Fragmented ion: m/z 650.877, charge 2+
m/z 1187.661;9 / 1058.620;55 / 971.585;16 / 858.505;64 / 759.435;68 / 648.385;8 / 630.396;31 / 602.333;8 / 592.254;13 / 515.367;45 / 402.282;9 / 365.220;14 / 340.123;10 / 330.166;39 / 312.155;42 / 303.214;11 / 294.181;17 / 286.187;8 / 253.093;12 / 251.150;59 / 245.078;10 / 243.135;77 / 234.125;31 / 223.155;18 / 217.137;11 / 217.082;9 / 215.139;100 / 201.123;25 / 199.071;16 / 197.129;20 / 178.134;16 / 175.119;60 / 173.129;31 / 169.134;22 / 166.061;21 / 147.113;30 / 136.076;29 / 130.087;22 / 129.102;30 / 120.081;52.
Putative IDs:
1) LESLVEDLVKR	very strong, 99%
Modifications: none; Matched intensity: 62%; Source protein: Chaperone protein DnaK (dnaK, B4F2V5); Position in protein: 305-315; Organism: Proteus mirabilis; Precursor neutral mass: 1299.739 Da; Residues whose order the peaks leave open: none
Peak labels: 175.119 (y1), 303.214 (y2), 402.282 (y3), 515.367 (y4), 630.396 (y5), 759.435 (y6), 858.505 (y7), 971.585 (y8), 1058.620 (y9), 1187.661 (y10), 243.135 (b2), 330.166 (b3), 286.187 (y2-NH3), 312.155 (b3-H2O), 215.139 (a2), 173.129 (SL-CO internal), 199.071 (ES-H2O internal), 201.123 (SL internal), 217.082 (ES internal), 245.078 (ED internal)

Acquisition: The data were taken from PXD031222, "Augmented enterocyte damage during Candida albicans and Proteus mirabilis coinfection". The study's record names Candida albicans and Proteus mirabilis HI4320. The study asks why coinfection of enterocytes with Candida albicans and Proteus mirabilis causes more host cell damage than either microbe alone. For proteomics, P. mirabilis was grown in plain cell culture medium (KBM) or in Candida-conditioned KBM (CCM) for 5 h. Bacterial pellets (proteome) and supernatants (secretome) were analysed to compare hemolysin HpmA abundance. Conditions of this sample: strain: HI4320; medium: KBM cell culture medium; treatment: none (unconditioned medium); time: 5 h. The proteins underwent trypsin digestion. The mass spectrometer was Q Exactive HF.